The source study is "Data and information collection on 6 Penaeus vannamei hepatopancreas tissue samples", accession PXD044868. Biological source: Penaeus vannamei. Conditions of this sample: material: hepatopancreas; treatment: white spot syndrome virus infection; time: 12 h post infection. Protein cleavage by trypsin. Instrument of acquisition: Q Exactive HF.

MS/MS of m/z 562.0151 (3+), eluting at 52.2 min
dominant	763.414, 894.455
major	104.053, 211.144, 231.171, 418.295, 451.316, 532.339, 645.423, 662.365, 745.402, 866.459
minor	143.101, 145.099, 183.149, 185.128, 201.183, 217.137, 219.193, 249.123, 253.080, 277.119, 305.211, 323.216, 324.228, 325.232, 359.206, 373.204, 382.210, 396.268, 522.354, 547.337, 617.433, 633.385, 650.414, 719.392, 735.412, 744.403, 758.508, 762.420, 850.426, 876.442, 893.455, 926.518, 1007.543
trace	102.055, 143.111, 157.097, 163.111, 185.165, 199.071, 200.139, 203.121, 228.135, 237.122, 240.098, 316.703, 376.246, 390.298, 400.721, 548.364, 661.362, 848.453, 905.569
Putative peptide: (+304.21)-INLIFEQAK(+304.21)
P(correct): 0.99
Mods: an iTRAQ 8-plex tag on the N-terminus and an iTRAQ 8-plex tag on K9 | Theoretical neutral mass: 1683.0181 Da | Explained intensity: 26% | Backbone bonds with an ion: 8 of 8 | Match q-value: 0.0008 | From protein: PH domain-containing protein (C7M84_011497, A0A423T189) | Residues: 261-269 | Taxon: Penaeus vannamei | Residues the ladder does not order: none
What each peak is: 451.32 y1+ | 522.35 y2+ | 650.41 y3+ | 926.52 y5+ | 418.30 b1+ | 532.34 b2+ | 645.42 b3+ | 758.51 b4+ | 905.57 b5+ | 633.39 y3-NH3+ | 762.42 y4-NH3+ | 390.30 a1+ | 617.43 a3+ | 102.06 E immonium | 305.21 tag ion